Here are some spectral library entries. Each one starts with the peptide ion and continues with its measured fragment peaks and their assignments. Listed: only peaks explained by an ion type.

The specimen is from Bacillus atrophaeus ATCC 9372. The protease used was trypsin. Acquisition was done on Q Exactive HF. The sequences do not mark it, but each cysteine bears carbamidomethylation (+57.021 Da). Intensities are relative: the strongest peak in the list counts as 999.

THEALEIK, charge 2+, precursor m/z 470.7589
84.081 | 599 immonium K-NH3
86.097 | 630 immonium L/I
102.055 | 121 immonium E
110.072 | 340 immonium H
129.102 | 599 y(1)-H2O
130.086 | 398 y(1)-NH3
147.113 | 648 y(1)
211.119 | 68 a(2)
221.103 | 75 b(2)-H2O
239.114 | 999 b(2)
243.133 | 76 int LE
260.197 | 634 y(2)
267.108 | 114 int HE
296.158 | 79 int EAL-H2O
314.170 | 110 int EAL
368.154 | 248 b(3)
371.228 | 66 y(3)-H2O
389.239 | 60 y(3)
420.234 | 584 y(7)++
439.193 | 191 b(4)
443.214 | 165 int EALE
502.323 | 86 y(4)
534.268 | 70 b(5)-H2O
552.278 | 214 b(5)
573.362 | 148 y(5)
663.305 | 109 b(6)-H2O
681.316 | 341 b(6)
702.404 | 536 y(6)
Probability: 99%